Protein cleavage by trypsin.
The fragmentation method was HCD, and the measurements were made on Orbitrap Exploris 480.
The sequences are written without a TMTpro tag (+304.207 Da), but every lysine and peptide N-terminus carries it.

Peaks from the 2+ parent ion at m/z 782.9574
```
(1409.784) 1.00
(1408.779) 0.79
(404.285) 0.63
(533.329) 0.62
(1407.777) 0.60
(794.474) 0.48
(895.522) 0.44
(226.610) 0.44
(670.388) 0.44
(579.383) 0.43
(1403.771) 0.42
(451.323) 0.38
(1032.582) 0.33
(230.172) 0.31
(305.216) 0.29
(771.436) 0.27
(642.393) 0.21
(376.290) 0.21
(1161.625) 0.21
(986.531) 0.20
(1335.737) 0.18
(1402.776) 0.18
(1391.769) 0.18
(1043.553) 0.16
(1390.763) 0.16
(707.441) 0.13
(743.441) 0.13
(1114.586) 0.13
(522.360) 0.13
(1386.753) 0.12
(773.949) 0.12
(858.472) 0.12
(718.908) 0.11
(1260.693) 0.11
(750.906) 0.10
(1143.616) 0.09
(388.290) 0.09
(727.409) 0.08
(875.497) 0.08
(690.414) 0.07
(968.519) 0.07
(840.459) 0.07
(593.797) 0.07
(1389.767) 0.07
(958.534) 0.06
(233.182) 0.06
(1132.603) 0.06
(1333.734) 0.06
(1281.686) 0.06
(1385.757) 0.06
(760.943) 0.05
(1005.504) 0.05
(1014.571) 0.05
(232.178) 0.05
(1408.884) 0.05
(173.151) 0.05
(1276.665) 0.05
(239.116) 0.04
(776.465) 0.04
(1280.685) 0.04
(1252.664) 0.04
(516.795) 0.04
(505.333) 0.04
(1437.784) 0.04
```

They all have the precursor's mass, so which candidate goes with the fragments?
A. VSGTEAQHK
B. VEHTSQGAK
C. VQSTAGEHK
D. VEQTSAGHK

B = VEHTSQGAK.

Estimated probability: 99%
Peak labels:
mz,ion
239.12,internal HT
305.22,cleaved tag
376.29,a1+
404.29,b1+
451.32,y1+
505.33,a2+
516.80,y7++
522.36,y2+
533.33,b2+
579.38,y3+
642.39,a3+
670.39,b3+
690.41,y4-NH3+
707.44,y4+
743.44,a4+
771.44,b4+
773.95,p-H2O++
776.47,y5-H2O+
794.47,y5+
840.46,b5-H2O+
858.47,b5+
895.52,y6+
958.53,a6+
968.52,b6-H2O+
986.53,b6+
1014.57,y7-H2O+
1032.58,y7+
1043.55,b7+
1114.59,b8+
1143.62,y8-H2O+
1161.63,y8+